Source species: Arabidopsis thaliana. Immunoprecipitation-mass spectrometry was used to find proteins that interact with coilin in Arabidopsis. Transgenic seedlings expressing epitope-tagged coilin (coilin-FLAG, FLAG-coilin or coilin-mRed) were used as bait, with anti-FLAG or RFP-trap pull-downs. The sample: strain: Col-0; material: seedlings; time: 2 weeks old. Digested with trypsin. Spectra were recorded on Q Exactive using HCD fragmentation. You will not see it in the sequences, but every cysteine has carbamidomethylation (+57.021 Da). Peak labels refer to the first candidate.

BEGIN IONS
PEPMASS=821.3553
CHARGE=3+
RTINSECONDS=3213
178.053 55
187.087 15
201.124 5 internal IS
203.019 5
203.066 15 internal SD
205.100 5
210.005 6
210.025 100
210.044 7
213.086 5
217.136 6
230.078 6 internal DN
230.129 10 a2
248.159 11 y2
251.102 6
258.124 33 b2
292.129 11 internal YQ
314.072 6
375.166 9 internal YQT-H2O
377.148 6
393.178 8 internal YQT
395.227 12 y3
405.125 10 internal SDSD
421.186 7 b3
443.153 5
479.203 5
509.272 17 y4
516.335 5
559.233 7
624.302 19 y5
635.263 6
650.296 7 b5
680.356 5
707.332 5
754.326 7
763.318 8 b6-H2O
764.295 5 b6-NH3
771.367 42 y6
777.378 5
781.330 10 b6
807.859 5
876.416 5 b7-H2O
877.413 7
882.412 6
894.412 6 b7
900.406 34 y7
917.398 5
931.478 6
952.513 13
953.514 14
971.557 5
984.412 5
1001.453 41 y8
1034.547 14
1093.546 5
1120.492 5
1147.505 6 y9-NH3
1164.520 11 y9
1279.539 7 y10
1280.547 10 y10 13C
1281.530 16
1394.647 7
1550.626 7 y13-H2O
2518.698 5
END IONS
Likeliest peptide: AWYQTMISDSDYTEFDNFTK, very strong, 99%
PTMs: none; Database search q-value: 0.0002; Precursor neutral mass: 2461.044 Da